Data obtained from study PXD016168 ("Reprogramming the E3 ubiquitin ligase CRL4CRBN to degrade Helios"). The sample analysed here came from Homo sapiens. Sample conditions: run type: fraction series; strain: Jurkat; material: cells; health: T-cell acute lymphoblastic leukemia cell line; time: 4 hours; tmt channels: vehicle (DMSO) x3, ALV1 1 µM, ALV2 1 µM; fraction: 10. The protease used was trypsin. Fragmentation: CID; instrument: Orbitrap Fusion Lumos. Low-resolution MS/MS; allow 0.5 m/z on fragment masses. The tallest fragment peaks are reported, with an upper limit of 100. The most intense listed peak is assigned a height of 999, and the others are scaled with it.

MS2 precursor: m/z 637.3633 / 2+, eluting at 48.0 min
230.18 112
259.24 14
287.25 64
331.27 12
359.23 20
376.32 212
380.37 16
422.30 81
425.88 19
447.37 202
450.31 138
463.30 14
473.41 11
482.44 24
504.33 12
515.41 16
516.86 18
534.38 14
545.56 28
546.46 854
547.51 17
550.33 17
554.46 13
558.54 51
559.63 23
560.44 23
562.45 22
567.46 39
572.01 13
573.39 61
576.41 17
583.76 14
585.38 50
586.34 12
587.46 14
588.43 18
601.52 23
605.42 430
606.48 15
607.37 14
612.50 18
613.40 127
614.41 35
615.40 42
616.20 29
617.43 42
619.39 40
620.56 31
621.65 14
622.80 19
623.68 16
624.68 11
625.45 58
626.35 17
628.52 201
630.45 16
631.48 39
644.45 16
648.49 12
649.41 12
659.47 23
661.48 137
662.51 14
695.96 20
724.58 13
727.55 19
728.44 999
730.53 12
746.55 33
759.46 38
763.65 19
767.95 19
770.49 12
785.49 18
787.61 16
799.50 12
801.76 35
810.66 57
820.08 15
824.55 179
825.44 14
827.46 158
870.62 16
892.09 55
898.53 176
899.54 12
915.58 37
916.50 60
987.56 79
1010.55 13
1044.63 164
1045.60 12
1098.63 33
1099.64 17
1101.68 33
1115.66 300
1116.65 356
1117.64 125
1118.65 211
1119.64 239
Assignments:
y1 +K[TMT6plex] 376.32
y2 +A 447.37
y3 +V 546.46
y4 +D 661.48
y5 +Y 824.55
y6 +Y 987.56
b1 +[TMT6plex]-G 287.25
b2 +Y 450.31
b3 +Y 613.40
b4 +D 728.44
b5 +V 827.46
b6 +A 898.53
a2 422.30
a3 585.38
p-18(2+) 628.52
y3 13C 547.51
b3 13C 614.41
y4 13C 662.51
y5 13C 825.44
b6 13C 899.54
Top candidate: [TMT6plex]-GYYDVAK[TMT6plex] 99%
Modified residues: a TMT 6/10/11-plex tag on the N-terminus and a TMT 6/10/11-plex tag on K7
Elemental formula: C54[13C]8H94N10[15N]2O16
Monoisotopic mass: 1272.7120 Da
Share of listed intensity explained: 51%
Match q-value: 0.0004